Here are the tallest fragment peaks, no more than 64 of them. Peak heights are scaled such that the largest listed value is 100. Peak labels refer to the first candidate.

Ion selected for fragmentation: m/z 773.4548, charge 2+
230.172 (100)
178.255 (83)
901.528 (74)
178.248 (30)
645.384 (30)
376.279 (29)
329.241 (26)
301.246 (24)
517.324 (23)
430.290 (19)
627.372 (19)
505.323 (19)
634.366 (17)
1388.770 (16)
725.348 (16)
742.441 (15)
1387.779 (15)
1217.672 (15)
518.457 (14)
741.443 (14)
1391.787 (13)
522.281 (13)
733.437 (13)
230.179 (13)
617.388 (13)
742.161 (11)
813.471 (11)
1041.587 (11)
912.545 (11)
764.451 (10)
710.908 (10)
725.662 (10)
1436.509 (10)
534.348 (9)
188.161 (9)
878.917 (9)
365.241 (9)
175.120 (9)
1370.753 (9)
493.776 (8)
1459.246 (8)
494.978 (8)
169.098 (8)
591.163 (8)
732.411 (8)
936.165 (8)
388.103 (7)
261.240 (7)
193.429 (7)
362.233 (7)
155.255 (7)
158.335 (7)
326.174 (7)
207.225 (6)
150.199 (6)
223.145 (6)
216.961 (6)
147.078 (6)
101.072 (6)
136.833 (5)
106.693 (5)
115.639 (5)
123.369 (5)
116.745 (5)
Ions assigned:
y1 +K[+229.1629]	376.279
y2 +E	505.323
y3 +E	634.366
y4 +V	733.437
y6 +PA	901.528
y9 +TSQ	1217.672
b1 +[+229.1629]-V	329.241
b2 +T	430.290
b3 +S	517.324
b4 +Q	645.384
b5 +P	742.441
b6 +A	813.471
b7 +V	912.545
b8 +E	1041.587
b4-H2O	627.372
a1	301.246
a4	617.388
precursor-H2O++	764.451
imm. Q	101.072
cleaved tag	230.172
Putative peptide: [+229.1629]-VTSQPAVEEK[+229.1629]
Probability: 0.99
PTMs: a TMT 6/10/11-plex tag on the N-terminus and a TMT 6/10/11-plex tag on K10 | Precursor mass error: +8.7 ppm | Bond coverage: 9 of 9 | From protein: Ribonucleoside-diphosphate reductase (Dhaf_0267, B8G0R6) | Location: 1094-1103 | Protein's organism: Desulfitobacterium hafniense | Precursor neutral mass: 1544.895 Da | Stretches of unproven order: none

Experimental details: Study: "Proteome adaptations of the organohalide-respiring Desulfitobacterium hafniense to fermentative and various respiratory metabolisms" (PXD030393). Sample from Desulfitobacterium hafniense DCB-2. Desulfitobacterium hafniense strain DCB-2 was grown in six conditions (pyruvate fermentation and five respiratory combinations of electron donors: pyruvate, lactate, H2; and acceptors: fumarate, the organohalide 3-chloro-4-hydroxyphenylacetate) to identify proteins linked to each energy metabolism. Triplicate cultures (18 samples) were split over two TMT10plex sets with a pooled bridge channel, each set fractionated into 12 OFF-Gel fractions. Conditions of this sample: strain: DCB-2; material: cells; extract: OFF-Gel peptide fraction; fraction: 02. The peptides result from digestion with trypsin. Spectra from Orbitrap Fusion Lumos, fragmentation method HCD.